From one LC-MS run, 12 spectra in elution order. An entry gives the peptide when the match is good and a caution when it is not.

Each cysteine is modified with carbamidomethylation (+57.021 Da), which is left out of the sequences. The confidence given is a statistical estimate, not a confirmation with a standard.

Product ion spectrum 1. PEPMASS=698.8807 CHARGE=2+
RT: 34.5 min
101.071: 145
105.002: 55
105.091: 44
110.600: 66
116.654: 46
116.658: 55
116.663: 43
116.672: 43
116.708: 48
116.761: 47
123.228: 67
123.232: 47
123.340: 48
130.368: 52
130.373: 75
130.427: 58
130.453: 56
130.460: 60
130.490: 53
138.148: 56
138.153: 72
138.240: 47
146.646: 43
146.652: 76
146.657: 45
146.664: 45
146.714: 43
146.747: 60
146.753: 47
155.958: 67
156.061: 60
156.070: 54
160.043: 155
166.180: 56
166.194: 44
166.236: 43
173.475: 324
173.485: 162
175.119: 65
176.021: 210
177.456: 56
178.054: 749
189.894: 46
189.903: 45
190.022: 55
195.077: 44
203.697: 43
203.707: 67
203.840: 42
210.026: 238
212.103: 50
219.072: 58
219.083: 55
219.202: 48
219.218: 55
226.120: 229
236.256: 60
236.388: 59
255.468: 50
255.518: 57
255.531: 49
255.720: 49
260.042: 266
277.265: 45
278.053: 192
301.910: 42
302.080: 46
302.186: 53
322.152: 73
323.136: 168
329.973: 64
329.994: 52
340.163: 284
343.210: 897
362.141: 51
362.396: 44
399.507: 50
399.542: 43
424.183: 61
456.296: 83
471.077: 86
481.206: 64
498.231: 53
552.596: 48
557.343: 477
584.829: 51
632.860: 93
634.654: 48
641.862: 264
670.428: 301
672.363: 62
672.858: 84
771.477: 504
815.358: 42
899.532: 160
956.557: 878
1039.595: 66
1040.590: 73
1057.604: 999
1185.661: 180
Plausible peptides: {"NPQTGQTITIPAR": "99%"}
Interpreted peaks: 1057.604 y10 | 343.210 y3 | 956.557 y9 | 771.477 y7 | 557.343 y5 | 670.428 y6 | 340.163 b3 | 641.862 y12 2+ | 226.120 internal PQ | 1185.661 y11 | 323.136 b3-NH3 | 899.532 y8 | 101.071 Q immonium | 632.860 y12-H2O 2+ | 456.296 y4 | 1040.590 y10-H2O M+1 | 322.152 b3-H2O | 1039.595 y10-H2O | 175.119 y1 | 481.206 b5-NH3 | 424.183 b4-NH3 | 498.231 b5 | 212.103 b2 | 195.077 b2-NH3

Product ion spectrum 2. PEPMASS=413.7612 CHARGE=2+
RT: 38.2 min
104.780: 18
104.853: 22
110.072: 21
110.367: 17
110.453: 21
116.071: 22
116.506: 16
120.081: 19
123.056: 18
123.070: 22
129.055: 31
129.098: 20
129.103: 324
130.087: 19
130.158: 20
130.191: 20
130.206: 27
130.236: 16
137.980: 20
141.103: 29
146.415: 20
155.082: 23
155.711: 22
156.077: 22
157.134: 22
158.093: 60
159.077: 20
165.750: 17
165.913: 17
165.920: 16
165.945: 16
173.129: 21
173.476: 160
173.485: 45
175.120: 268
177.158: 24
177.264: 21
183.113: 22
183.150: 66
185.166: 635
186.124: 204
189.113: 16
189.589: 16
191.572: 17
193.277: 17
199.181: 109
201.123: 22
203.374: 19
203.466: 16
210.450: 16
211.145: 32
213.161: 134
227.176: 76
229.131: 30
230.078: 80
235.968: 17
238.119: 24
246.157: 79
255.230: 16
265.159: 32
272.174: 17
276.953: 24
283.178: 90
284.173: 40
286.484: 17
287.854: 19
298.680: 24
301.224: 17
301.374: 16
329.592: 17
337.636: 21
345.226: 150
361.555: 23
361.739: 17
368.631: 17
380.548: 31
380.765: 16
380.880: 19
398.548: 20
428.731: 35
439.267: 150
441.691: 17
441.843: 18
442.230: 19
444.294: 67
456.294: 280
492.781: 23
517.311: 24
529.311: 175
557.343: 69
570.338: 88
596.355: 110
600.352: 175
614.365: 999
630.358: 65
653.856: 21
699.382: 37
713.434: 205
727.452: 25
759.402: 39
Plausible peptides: {"LVGTPLAR": "99%"}
Interpreted peaks: 614.365 y6 | 185.166 a2 | 456.294 y4 | 175.120 y1 | 713.434 y7 | 439.267 y4-NH3 | 213.161 b2 | 596.355 y6-H2O | 246.157 y2 | 557.343 y5 | 183.150 internal PL-CO | 158.093 y1-NH3 | 211.145 internal PL | 229.131 y2-NH3 | 298.680 y6-H2O 2+ | 159.077 internal GT
Probably co-isolated: VPGKPEGEVVAR, 3+, precursor 413.23. Ions: 345.226 y3 | 444.294 y4 | 630.358 y6 | 759.402 y7

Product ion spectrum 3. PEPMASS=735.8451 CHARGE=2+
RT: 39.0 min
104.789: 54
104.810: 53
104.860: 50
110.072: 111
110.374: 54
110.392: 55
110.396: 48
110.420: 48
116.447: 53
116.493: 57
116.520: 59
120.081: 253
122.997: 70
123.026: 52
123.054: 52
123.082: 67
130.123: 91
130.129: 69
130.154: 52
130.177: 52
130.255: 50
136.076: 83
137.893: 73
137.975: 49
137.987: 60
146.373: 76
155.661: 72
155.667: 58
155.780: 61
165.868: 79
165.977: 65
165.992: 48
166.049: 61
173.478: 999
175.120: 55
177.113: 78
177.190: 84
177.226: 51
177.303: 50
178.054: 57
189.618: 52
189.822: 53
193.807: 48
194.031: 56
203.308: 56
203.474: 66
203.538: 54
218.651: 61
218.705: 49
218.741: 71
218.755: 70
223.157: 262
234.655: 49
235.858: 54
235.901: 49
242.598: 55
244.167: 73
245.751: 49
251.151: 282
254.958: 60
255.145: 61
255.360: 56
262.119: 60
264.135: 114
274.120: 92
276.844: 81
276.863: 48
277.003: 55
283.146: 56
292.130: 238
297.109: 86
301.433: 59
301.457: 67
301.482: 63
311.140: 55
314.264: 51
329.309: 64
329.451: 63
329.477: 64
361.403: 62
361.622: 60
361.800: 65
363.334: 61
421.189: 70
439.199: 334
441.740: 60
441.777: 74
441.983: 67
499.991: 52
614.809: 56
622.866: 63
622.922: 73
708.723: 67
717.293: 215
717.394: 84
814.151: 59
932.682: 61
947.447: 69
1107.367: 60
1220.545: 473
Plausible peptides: {"HLGSEDDVSVQER": "90%"}
Interpreted peaks: 1220.545 y11 | 251.151 b2 | 223.157 a2 | 110.072 H immonium | 717.394 y6 | 947.447 y8 | 175.120 y1 | 311.140 b6-H2O 2+

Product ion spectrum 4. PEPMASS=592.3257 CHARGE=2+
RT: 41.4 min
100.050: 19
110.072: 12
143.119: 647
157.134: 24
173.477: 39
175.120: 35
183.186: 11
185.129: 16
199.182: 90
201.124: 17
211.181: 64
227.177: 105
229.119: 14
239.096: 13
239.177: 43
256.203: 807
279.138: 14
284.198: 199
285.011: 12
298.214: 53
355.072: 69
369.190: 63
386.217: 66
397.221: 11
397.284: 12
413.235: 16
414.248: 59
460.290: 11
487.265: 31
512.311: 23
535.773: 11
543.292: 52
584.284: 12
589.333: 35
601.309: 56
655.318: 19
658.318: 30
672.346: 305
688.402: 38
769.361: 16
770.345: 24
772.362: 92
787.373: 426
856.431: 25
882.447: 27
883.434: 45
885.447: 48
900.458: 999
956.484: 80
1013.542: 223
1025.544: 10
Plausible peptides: {"LLAINDEPAAR picked at isotope +1": "90%"}
Interpreted peaks: 227.177 b2 | 772.362 y7 | 199.182 a2 | 956.484 y9 | 414.248 y4 | 298.214 b3 | 543.292 y5 | 885.447 y8 | 175.120 y1 | 658.318 y6 | 397.221 y4-NH3

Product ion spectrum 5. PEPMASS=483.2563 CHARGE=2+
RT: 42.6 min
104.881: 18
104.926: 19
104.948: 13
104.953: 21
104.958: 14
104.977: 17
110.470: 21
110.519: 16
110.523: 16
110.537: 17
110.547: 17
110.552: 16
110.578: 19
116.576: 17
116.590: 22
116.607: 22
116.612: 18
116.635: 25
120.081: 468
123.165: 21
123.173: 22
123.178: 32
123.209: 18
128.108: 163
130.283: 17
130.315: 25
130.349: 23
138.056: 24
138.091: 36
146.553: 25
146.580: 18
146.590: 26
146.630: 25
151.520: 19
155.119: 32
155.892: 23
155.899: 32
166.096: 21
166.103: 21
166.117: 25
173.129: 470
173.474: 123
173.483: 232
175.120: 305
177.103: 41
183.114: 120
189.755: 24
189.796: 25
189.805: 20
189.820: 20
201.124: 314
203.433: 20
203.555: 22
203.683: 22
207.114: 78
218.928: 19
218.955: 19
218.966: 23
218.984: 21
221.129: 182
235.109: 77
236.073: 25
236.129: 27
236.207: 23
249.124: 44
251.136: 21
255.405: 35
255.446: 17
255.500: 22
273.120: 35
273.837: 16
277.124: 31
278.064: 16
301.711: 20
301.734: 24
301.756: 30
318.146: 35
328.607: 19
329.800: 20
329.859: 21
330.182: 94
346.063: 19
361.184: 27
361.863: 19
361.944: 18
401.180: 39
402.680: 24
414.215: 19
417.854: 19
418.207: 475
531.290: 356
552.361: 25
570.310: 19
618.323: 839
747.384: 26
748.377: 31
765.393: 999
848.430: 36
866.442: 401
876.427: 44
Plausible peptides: {"VTFSLGADR": "99%"}
Interpreted peaks: 765.393 y7 | 618.323 y6 | 418.207 y4 | 173.129 a2 | 120.081 F immonium | 866.442 y8 | 531.290 y5 | 201.124 b2 | 175.120 y1 | 221.129 internal TF-CO | 183.114 b2-H2O | 330.182 b3-H2O | 207.114 internal FS-CO | 235.109 internal FS | 249.124 internal TF | 401.180 y4-NH3 | 848.430 y8-H2O | 273.120 y2-NH3 | 361.184 y3 | 747.384 y7-H2O

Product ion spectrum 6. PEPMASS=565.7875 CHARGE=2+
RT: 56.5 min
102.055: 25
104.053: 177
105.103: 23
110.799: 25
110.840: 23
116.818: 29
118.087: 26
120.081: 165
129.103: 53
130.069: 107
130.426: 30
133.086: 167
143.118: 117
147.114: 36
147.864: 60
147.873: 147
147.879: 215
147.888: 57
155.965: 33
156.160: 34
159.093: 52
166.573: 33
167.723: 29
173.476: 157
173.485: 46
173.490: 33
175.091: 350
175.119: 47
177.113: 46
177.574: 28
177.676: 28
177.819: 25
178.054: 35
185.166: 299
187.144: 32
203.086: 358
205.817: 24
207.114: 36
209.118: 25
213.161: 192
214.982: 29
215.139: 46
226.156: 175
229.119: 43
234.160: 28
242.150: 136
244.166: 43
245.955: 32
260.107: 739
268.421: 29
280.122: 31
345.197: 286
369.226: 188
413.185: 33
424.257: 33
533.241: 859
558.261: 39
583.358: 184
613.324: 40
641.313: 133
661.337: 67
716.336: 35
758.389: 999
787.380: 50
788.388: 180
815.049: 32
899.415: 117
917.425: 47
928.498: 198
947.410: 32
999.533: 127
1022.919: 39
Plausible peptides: {"MAGLPKPTGCV": "99%"}
Interpreted peaks: 758.389 y7 | 533.241 y5 | 260.107 b3 | 203.086 b2 | 175.091 a2 | 928.498 y9 | 104.053 M immonium | 226.156 internal PK | 242.150 internal AGL | 641.313 internal PKPTGC | 999.533 y10 | 661.337 y6 | 424.257 internal PKPT | 118.087 y1

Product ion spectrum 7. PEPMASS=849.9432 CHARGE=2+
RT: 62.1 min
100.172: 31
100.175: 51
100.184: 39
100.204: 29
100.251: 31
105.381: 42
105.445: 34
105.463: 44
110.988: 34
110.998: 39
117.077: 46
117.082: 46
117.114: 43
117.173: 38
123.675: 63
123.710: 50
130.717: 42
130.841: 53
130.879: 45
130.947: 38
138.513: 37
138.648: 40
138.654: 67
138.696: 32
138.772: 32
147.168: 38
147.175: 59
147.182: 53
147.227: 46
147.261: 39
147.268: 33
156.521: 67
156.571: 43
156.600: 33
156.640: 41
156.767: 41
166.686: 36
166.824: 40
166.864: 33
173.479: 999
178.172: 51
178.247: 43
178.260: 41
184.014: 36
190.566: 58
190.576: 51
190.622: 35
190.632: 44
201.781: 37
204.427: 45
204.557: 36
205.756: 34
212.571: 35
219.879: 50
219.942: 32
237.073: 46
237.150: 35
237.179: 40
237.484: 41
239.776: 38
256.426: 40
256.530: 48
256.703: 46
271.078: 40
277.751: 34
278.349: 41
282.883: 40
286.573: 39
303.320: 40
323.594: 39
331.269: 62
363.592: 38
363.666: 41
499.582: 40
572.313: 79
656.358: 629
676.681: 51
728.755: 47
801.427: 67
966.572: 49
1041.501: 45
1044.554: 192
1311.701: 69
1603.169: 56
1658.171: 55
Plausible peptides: {"[Gln->pyro-Glu]-QYIPAVDKGVQEAAAR": "90%"}
Interpreted peaks: 656.358 y13 2+ | 1044.554 y10 | 572.313 y11 2+ | 1311.701 y13 | 801.427 y8

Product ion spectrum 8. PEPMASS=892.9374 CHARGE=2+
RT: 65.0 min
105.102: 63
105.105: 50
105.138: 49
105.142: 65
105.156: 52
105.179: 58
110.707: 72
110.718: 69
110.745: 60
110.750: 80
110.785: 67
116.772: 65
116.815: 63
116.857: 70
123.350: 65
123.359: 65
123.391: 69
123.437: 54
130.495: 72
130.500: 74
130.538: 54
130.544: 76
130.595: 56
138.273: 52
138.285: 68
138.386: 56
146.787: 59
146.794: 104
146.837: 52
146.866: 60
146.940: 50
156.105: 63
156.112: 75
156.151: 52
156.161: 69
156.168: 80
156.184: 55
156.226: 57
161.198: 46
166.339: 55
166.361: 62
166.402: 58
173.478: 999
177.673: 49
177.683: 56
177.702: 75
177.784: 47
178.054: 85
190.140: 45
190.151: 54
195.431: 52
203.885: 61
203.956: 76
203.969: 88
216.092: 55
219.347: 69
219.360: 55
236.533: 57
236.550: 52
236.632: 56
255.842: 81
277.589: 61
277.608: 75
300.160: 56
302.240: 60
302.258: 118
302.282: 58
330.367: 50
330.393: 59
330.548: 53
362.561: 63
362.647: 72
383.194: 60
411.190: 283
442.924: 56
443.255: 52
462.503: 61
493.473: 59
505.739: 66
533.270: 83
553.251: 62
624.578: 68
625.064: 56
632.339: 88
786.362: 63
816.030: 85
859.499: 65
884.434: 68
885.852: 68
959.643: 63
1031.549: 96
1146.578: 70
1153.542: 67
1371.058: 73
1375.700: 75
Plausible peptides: {"[Gln->pyro-Glu]-QADLLDDGDKVVQETR": "90%"}
Interpreted peaks: 411.190 b4 | 1031.549 y9 | 632.339 y5 | 533.270 y4 | 1146.578 y10 | 884.434 parent-NH3 2+ | 1153.542 b11 | 859.499 y7 | 383.194 a4

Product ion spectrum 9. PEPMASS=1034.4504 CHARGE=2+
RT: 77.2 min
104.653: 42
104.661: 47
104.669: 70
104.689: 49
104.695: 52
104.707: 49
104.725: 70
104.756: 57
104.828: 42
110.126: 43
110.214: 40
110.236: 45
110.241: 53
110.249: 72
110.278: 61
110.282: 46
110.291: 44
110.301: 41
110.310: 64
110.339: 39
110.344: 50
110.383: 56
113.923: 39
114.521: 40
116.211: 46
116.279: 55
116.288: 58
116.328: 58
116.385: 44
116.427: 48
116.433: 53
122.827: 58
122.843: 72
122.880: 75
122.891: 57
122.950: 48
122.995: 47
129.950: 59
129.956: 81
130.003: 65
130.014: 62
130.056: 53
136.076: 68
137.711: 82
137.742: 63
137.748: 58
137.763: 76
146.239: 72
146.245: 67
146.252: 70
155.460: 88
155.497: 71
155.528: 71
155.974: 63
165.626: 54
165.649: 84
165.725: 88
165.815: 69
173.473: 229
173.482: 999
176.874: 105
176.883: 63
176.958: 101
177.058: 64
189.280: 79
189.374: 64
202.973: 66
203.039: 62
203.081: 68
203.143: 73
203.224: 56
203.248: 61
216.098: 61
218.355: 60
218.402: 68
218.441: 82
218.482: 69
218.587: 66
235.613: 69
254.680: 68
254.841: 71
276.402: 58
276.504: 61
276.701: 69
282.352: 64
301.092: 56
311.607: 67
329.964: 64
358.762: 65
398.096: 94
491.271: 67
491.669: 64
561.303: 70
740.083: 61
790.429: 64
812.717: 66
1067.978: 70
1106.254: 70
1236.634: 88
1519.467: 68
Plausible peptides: {"NTYGTGCFM[Oxidation]LMNTGTEVR": "35%", "NTYGTGCFMLM[Oxidation]NTGTEVR": "25%"}
Positional isomers that this scan does not fully resolve.
Interpreted peaks (best match): 561.303 y5 | 136.076 Y immonium | 216.098 b2

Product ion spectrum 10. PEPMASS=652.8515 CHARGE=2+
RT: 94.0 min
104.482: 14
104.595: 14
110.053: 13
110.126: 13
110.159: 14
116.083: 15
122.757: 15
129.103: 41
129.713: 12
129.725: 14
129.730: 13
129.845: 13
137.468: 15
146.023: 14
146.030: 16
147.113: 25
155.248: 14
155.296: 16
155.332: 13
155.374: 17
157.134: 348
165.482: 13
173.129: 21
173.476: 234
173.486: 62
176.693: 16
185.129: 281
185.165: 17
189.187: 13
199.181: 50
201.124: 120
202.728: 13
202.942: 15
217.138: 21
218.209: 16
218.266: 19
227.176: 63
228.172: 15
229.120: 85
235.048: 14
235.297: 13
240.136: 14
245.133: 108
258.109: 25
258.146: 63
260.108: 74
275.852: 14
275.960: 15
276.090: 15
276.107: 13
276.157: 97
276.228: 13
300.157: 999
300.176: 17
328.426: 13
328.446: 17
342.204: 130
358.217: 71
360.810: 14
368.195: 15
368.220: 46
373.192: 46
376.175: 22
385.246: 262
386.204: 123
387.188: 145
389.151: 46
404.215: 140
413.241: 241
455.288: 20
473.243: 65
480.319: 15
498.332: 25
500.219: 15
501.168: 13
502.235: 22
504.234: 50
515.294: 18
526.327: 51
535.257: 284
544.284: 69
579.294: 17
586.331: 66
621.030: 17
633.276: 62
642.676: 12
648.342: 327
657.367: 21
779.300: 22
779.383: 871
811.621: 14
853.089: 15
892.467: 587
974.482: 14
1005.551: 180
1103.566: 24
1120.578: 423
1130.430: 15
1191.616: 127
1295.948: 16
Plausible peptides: {"LADLIMLMQEK": "99%"}
Interpreted peaks: 300.157 b3 | 779.383 y6 | 892.467 y7 | 1120.578 y9 | 157.134 a2 | 648.342 y5 | 535.257 y4 | 185.129 b2 | 385.246 a4 | 413.241 b4 | 1005.551 y8 | 387.188 y3-NH3 | 404.215 y3 | 342.204 internal DLI | 1191.616 y10 | 386.204 y3-H2O | 201.124 internal DL-CO | 245.133 internal IM | 276.157 y2 | 229.120 internal DL | 260.108 internal MQ | 358.217 internal LIM | 473.243 internal DLIM | 258.146 y2-H2O | 227.176 internal LI | 526.327 b5 | 199.181 internal LI-CO | 504.234 internal MLMQ | 389.151 internal MQE | 373.192 internal LMQ | 129.103 y1-H2O | 258.109 internal QE | 147.113 y1 | 498.332 a5 | 502.235 internal LMQE | 376.175 internal MLM | 217.138 internal IM-CO | 657.367 b6

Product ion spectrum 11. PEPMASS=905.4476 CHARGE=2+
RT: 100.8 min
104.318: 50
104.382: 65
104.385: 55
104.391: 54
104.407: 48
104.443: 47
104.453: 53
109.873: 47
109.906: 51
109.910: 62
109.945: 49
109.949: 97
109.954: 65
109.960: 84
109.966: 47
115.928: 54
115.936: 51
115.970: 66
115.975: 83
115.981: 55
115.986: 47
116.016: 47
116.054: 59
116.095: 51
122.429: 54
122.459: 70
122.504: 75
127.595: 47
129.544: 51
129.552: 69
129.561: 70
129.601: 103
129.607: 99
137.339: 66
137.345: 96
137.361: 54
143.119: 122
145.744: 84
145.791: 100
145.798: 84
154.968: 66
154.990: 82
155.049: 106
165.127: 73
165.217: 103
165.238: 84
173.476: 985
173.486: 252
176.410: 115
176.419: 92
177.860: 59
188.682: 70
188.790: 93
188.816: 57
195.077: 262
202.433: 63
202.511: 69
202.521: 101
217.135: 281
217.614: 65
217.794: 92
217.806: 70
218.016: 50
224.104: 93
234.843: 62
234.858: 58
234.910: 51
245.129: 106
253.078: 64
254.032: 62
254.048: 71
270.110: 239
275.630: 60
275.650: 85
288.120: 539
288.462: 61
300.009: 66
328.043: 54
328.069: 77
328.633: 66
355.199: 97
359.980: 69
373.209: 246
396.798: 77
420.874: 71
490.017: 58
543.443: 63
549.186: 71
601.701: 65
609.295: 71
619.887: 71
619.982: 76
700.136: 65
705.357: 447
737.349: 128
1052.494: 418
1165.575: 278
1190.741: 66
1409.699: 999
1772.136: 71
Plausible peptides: {"ETGIPFITDVQDEFAK": "90%"}
Interpreted peaks: 1409.699 y12 | 288.120 b3 | 705.357 y12 2+ | 1052.494 y9 | 1165.575 y10 | 270.110 b3-H2O | 737.349 y6 | 609.295 y5

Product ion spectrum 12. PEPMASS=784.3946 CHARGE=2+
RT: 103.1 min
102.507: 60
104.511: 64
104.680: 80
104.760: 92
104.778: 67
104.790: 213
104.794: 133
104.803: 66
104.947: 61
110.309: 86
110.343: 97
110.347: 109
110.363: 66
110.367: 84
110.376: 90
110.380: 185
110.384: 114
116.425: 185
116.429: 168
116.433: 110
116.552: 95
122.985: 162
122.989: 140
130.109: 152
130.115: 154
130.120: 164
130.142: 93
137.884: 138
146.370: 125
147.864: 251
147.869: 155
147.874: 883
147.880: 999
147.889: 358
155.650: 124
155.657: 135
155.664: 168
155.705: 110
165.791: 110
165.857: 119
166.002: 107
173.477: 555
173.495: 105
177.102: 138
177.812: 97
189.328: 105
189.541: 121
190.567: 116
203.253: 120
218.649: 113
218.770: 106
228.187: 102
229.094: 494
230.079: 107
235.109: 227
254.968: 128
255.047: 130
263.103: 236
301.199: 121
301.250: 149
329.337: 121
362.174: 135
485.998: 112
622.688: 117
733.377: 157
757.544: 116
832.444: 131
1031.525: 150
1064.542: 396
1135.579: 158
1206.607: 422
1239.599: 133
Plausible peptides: {"DFVAAEESFLNAVR": "90%"}
Interpreted peaks: 1206.607 y11 | 1064.542 y9 | 263.103 b2 | 235.109 a2 | 1135.579 y10 | 362.174 b3

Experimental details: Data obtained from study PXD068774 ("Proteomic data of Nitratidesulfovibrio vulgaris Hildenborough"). This sample is of Nitratidesulfovibrio vulgaris str. Hildenborough origin. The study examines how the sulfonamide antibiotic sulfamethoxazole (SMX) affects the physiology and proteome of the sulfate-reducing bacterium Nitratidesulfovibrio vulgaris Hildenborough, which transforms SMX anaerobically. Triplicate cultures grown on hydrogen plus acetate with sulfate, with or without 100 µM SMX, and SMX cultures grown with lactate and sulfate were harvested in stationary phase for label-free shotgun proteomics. Conditions of this sample: strain: Hildenborough DSM 644; material: whole cell pellet; treatment: no sulfamethoxazole; dose: 0 µM; medium: hydrogen, acetate, sulfate; time: day 31, late stationary phase; extract: tryptic digest of crude extract. Enzymatic digestion was performed using trypsin. Mass spectrometer: Orbitrap Fusion. Fragmentation method: HCD.